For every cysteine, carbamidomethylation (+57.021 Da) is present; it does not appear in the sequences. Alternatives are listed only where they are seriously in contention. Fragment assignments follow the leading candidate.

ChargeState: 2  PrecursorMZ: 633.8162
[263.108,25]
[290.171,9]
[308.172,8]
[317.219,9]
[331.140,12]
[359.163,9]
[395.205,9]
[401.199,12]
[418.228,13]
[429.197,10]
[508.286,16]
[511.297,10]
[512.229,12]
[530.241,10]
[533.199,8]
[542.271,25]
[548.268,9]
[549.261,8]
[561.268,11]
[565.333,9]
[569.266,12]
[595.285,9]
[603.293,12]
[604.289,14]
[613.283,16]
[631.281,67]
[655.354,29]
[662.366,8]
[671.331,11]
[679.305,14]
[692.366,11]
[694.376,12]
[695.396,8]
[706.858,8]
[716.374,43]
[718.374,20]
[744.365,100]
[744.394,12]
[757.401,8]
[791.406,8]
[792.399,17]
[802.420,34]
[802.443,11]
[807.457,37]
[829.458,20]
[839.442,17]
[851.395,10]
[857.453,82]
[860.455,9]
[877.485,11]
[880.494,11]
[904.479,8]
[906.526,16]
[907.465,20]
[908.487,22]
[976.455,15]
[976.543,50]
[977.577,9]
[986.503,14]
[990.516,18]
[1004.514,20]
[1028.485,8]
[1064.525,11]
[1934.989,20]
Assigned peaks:
263.108,y2+
308.172,int. GHL
395.205,int. SGHL
613.283,b6-H2O+
631.281,b6+
716.374,a7+
744.365,b7+
829.458,a8+
839.442,b8-H2O+
857.453,b8+
986.503,b9-H2O+
1004.514,b9+
1064.525,y9+
Rank 1: TTFSGHLLFPM[Oxidation]
Match probability: 95%
Modifications: oxidation on M11; Formula: C59H87N13O16S; Mass error: +5.1 ppm; Intensity explained: 38%; Backbone bonds with an ion: 5 of 10; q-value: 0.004; Neutral mass: 1265.618 Da; Stretches of unproven order: F3-H6, P10-M11

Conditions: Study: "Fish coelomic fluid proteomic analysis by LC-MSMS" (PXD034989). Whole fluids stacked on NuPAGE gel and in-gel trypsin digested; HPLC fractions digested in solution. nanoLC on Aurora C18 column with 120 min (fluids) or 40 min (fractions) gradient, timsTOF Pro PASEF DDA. Protease used: trypsin. Spectra were acquired on timsTOF Pro.